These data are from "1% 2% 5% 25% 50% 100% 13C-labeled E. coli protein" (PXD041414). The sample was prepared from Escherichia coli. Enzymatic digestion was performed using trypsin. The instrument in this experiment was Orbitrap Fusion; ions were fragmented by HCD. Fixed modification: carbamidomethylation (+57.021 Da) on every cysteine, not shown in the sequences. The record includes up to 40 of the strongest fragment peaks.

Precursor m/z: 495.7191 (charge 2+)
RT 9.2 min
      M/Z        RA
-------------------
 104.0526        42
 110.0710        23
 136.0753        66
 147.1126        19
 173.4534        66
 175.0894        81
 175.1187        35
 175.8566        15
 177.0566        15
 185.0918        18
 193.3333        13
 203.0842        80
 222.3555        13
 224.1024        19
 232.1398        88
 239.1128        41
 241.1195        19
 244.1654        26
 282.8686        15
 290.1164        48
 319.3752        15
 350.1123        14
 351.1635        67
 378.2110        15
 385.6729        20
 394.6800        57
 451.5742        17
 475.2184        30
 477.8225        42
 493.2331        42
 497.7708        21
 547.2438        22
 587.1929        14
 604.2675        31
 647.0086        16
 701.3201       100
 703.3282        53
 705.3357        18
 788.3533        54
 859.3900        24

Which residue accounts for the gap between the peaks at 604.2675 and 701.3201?
The peaks are 97.0526 apart, matching proline (P) with residue mass 97.0528.

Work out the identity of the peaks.
y1 at 175.12; y4 at 547.24; y5 at 604.27; y6 at 701.32; y6++ at 351.16; y7 at 788.35; y7++ at 394.68; y8 at 859.39; b2 at 203.08; b3 at 290.12; y7-H2O++ at 385.67; a2 at 175.09; SP internal at 185.09; immonium M at 104.05

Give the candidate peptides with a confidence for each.
MASPGQEDR (confidence 0.99)

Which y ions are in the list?
y1, y4, y5, y6, y7 and y8.

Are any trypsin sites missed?
The peptide contains none.

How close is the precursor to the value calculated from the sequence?
m/z (calc) = 495.7191; error = 0.0 ppm.